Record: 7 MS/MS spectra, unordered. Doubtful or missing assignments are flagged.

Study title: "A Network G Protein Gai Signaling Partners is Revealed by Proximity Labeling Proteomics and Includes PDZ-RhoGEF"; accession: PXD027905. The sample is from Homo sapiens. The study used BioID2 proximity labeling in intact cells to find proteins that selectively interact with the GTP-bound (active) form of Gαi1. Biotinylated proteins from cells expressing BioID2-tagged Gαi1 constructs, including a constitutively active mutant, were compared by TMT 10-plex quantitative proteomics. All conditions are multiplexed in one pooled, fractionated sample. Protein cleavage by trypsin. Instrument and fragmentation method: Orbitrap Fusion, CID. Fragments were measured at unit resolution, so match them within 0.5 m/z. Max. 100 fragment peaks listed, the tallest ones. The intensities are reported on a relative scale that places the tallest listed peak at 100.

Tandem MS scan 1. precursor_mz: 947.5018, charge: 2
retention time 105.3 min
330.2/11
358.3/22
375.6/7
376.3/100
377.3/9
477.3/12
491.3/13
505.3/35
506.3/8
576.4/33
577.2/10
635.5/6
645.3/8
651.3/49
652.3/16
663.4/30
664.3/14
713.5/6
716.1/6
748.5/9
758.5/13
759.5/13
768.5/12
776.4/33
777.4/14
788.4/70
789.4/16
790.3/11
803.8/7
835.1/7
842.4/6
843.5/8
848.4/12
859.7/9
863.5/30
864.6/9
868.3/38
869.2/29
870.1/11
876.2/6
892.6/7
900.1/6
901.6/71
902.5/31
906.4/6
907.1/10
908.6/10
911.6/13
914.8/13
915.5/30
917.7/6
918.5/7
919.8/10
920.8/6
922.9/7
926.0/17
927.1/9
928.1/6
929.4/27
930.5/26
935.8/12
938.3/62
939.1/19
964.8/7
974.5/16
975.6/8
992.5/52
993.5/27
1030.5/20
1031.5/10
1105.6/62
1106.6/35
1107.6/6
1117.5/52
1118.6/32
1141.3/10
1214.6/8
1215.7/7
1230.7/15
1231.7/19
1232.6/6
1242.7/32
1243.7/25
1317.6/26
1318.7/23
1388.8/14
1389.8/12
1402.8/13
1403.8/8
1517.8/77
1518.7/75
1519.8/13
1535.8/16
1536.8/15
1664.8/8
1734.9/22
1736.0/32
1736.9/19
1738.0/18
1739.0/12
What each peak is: y1 = 376.3; y2 = 491.3; y3 = 651.3; y4 = 788.4; y5 = 901.6; y6 = 1030.5; y7 = 1117.5; y8 = 1230.7; y9 = 1317.6; y10 = 1388.8; y11 = 1535.8; y11(2+) = 768.5; y12(2+) = 803.8; b2 = 358.3; b3 = 505.3; b4 = 576.4; b5 = 663.4; b6 = 776.4; b7 = 863.5; b8 = 992.5; b9 = 1105.6; b10 = 1242.7; b11 = 1402.8; b12 = 1517.8; b6-18 = 758.5; b8-18 = 974.5; a2 = 330.2; a3 = 477.3; a5 = 635.5; a10 = 1214.6; prec-18(2+) = 938.3; y1 iso1 = 377.3; b3 iso1 = 506.3; b4 iso1 = 577.2; y3 iso1 = 652.3; b5 iso1 = 664.3; b6 iso1 = 777.4; y4 iso1 = 789.4; b7 iso1 = 864.6; y5 iso1 = 902.5; b8-18 iso1 = 975.6; b8 iso1 = 993.5; y6 iso1 = 1031.5; b9 iso1 = 1106.6; y7 iso1 = 1118.6; b10 iso1 = 1243.7; y9 iso1 = 1318.7; y10 iso1 = 1389.8; b11 iso1 = 1403.8; b12 iso1 = 1518.7; y11 iso1 = 1536.8
Match: [TMT6plex]-GAFASLSELHC[Carbamidomethyl]DK[TMT6plex] via the M+1 peak (99%)
Modified residues: a TMT 6/10/11-plex tag on the N-terminus, carbamidomethylation on C11 and a TMT 6/10/11-plex tag on K13 | Chemical formula: C77[13C]8H135N19[15N]2O25S | Bonds covered: 12 of 12 | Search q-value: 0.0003

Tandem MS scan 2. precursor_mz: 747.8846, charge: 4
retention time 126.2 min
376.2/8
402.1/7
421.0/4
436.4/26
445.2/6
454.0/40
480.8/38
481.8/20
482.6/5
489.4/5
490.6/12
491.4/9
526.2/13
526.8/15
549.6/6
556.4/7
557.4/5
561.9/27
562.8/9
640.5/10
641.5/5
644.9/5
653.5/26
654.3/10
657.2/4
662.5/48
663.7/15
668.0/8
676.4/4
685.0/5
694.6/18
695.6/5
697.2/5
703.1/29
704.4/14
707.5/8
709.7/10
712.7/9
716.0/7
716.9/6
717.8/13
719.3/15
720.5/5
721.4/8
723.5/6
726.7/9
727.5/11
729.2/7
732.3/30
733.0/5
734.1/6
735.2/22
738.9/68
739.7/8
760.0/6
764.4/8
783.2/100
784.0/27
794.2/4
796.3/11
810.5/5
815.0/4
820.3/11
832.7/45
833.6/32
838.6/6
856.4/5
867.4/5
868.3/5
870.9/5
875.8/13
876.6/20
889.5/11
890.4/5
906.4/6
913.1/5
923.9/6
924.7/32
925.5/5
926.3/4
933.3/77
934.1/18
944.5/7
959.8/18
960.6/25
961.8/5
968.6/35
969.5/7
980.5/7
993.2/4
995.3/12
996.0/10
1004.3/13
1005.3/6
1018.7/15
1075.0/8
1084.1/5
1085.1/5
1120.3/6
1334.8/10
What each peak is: y1 = 376.2; y5 = 876.6; y14(2+) = 968.6; b10(2+) = 662.5; b15(2+) = 933.3; b4-18 = 676.4; y15(2+) or b16-18(2+) = 1004.3
Match: [TMT6plex]-VSYDVTSARDMLLLAC[Carbamidomethyl]SQDEQK[TMT6plex] via the M+1 peak (90%)
Modified residues: a TMT 6/10/11-plex tag on the N-terminus, carbamidomethylation on C16 and a TMT 6/10/11-plex tag on K22 | Chemical formula: C121[13C]8H213N31[15N]2O43S2 | Bonds covered: 5 of 21 | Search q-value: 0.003

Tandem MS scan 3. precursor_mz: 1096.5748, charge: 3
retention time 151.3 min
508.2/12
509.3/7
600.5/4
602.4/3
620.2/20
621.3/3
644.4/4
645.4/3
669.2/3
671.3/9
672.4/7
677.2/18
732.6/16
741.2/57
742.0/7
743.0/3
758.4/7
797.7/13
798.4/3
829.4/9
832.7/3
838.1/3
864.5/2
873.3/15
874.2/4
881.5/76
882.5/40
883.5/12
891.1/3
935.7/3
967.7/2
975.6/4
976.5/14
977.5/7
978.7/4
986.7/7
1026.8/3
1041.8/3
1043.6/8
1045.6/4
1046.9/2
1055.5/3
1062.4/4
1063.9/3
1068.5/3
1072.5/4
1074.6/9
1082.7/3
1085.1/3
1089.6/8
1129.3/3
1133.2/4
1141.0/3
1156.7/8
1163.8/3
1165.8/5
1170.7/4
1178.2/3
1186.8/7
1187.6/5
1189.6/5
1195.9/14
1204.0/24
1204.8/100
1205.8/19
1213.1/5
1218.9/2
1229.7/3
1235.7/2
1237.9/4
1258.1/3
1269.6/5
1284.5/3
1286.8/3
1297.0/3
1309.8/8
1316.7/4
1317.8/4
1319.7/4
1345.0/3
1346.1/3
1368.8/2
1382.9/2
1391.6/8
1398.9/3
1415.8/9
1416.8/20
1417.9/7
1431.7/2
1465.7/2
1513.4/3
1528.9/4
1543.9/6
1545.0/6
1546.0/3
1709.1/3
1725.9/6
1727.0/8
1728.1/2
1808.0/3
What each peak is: y4 = 508.2; y5 = 671.3; y7 = 881.5; y8(2+) = 620.2; y9(2+) = 677.2; y10(2+) = 741.2; y11(2+) = 797.7; y12(2+) = 873.3; y14(2+) = 986.7; y17(2+) = 1156.7; b4 = 644.4; b5 = 758.4; b6 = 829.4; b7 = 976.5; b8 = 1089.6; b10 = 1316.7; b11 = 1415.8; b12 = 1543.9; b14 = 1808.0; b17(2+) = 1204.0; b8-17 = 1072.5; y7 iso1 = 882.5; b10 iso1 = 1317.8; b12 iso1 = 1545.0
Match: [TMT6plex]-GDLENAFLNLVQC[Trioxidation]IQNK[TMT6plex]PLYFADR (85%); alternatively other (15%)
Modified residues: a TMT 6/10/11-plex tag on the N-terminus, trioxidation on C13 and a TMT 6/10/11-plex tag on K17 | Chemical formula: C141[13C]8H233N35[15N]2O44S | Precursor error: -1.1 ppm | Bonds covered: 15 of 23

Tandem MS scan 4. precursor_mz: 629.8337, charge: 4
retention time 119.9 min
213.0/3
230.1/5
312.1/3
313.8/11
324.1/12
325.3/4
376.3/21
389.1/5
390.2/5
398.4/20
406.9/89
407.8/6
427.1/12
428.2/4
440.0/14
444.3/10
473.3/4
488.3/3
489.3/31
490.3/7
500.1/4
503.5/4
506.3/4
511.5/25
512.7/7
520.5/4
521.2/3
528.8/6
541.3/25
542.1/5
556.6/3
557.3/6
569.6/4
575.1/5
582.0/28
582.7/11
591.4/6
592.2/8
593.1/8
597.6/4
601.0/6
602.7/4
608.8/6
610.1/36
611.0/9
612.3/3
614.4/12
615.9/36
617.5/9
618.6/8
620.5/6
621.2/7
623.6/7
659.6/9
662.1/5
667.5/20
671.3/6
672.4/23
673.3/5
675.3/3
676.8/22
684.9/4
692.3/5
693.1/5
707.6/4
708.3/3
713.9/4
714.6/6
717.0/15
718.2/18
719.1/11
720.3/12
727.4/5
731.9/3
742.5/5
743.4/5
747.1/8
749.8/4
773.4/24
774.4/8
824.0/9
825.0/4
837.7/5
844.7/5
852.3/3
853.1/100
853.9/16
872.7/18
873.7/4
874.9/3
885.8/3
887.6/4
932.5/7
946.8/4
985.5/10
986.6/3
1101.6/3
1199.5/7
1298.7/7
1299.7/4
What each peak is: y1 = 376.3; y2 = 489.3; y3(2+) = 313.8; y4(2+) = 406.9; y7(2+) = 541.3; y8(2+) = 610.1; y9(2+) = 659.6; y9(3+) = 440.0; y10(2+) = 717.0; y11(3+) = 511.5; y12(2+) = 824.0; y13(2+) = 872.7; y13(3+) = 582.0; y14(3+) = 615.9; b2 = 444.3; b3 = 557.3; b4 = 672.4; b5 = 773.4; b7 = 985.5; b9 = 1199.5; b10 = 1298.7; b11(2+) = 718.2; b14(2+) = 853.1; b16(3+) = 676.8; y2 iso1 = 490.3; b4 iso1 = 673.3; b5 iso1 = 774.4; b7 iso1 = 986.6; b10 iso1 = 1299.7
Match: [TMT6plex]-VDIN[Deamidated]TPDVDVHGPDWHLK[TMT6plex] (98%)
Modified residues: a TMT 6/10/11-plex tag on the N-terminus, deamidation on N4 and a TMT 6/10/11-plex tag on K18 | Chemical formula: C108[13C]8H176N26[15N]2O34 | Precursor error: -2.2 ppm | Bonds covered: 14 of 17 | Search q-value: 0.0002

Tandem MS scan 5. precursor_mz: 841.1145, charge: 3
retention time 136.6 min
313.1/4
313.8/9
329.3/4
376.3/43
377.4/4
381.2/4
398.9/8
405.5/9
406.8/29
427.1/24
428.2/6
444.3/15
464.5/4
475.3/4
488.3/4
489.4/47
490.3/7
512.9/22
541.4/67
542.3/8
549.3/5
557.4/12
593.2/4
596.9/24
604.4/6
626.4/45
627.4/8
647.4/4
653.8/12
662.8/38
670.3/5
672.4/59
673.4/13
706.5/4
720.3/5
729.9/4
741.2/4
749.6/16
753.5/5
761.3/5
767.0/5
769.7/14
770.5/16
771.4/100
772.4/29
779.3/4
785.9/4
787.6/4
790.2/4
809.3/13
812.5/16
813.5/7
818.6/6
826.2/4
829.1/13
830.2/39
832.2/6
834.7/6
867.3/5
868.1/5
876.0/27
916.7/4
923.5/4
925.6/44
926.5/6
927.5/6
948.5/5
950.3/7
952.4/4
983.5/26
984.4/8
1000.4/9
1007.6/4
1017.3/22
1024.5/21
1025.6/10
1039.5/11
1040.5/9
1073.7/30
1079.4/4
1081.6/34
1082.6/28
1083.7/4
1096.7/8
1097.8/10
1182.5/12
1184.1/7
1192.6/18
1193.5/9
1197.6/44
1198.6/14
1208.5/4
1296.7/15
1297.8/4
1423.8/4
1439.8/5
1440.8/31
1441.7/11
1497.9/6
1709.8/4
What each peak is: no assignments
Match: no reliable match

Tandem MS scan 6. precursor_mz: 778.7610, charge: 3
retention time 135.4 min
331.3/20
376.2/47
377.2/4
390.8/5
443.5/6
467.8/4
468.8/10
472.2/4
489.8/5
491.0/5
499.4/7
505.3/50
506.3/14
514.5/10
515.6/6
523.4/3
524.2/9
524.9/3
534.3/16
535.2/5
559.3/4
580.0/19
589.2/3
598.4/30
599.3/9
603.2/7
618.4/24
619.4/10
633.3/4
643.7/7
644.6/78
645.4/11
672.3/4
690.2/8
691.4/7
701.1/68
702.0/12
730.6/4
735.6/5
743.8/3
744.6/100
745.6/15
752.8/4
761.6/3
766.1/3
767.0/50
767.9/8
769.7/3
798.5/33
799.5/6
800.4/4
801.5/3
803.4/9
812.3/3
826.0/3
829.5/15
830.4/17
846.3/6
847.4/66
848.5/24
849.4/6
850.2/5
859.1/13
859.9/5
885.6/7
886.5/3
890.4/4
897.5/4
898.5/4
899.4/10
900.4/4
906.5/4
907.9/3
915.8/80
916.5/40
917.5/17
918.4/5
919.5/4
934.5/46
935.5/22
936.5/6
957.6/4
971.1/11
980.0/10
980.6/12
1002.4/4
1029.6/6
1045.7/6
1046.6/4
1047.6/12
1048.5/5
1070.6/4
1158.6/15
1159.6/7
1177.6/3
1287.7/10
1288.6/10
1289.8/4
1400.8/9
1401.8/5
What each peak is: y1 = 376.2; y2 = 505.3; y3 = 618.4; y5 = 847.4; y6 = 934.5; y7 = 1047.6; b1 = 331.3; b3 = 499.4; b4 = 598.4; b6 = 798.5; b7 = 885.6; b8 = 1045.7; b8(2+) = 523.4; b9 = 1158.6; b10 = 1287.7; b10(2+) = 644.6; b11 = 1400.8; b11(2+) = 701.1; b12(2+) = 744.6; b14(2+) = 859.1; b15(2+) = 915.8; b16(2+) = 980.0; y5-18 = 829.5; y5-17 = 830.4; y7-18 = 1029.6; b8-18(2+) = 514.5; b16-18(2+) = 971.1; b9(2+) or y8-18(2+) = 580.0; y1 iso1 = 377.2; y2 iso1 = 506.3; b4 iso1 = 599.3; y3 iso1 = 619.4; b6 iso1 = 799.5; y5 iso1 = 848.5; b7 iso1 = 886.5; y6 iso1 = 935.5; b8 iso1 = 1046.6; y7 iso1 = 1048.5; b9 iso1 = 1159.6; b10 iso1 = 1288.6; b11 iso1 = 1401.8
Match: [TMT6plex]-TPAVSISC[Carbamidomethyl]LELSNN[Deamidated]LEK[TMT6plex] (80%); alternatively [TMT6plex]-TPAVSISC[Carbamidomethyl]LELSN[Deamidated]NLEK[TMT6plex] (20%)
Same sequence; the site is what is uncertain.

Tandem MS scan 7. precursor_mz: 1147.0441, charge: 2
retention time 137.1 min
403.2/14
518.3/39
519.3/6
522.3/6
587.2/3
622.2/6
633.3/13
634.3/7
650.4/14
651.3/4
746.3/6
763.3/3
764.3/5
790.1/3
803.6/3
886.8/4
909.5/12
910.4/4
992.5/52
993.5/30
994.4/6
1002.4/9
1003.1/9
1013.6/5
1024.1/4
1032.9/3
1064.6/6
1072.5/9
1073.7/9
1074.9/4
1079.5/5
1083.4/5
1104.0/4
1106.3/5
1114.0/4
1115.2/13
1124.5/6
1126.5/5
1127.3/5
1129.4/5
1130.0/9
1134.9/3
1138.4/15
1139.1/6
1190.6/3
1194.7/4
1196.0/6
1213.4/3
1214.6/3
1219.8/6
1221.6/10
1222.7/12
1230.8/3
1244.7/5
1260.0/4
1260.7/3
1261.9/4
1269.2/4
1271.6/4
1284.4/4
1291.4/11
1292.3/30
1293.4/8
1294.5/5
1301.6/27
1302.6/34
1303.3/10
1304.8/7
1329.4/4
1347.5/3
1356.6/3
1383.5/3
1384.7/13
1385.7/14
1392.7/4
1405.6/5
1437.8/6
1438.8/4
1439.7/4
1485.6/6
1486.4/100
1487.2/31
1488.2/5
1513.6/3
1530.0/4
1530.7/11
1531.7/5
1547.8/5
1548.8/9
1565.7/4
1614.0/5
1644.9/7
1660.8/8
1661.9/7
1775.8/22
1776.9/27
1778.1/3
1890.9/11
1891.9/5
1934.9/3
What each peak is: y3 = 403.2; y4 = 518.3; y7 = 909.5; y8 = 1072.5; y11 = 1301.6; y13 = 1530.7; y16 = 1934.9; b2 = 522.3; b3 = 650.4; b4 = 763.3; b6 = 992.5; b7 = 1079.5; b9 = 1221.6; b10 = 1384.7; b11 = 1547.8; b12 = 1660.8; b13 = 1775.8; b14 = 1890.9; y9-17 = 1126.5; y13-17 = 1513.6; y5 or b3-17 = 633.3; prec-18(2+) = 1138.4; y4 iso1 = 519.3; y7 iso1 = 910.4; b6 iso1 = 993.5; b10 iso1 = 1385.7; y13 iso1 = 1531.7; b12 iso1 = 1661.9; b13 iso1 = 1776.9; b14 iso1 = 1891.9
Match: [TMT6plex]-EYQLNDSAAYYLN[Deamidated]DLDR (99%)
Modified residues: a TMT 6/10/11-plex tag on the N-terminus and deamidation on N13 | Chemical formula: C98[13C]4H150N23[15N]O36 | Precursor error: -0.6 ppm | Bonds covered: 12 of 16 | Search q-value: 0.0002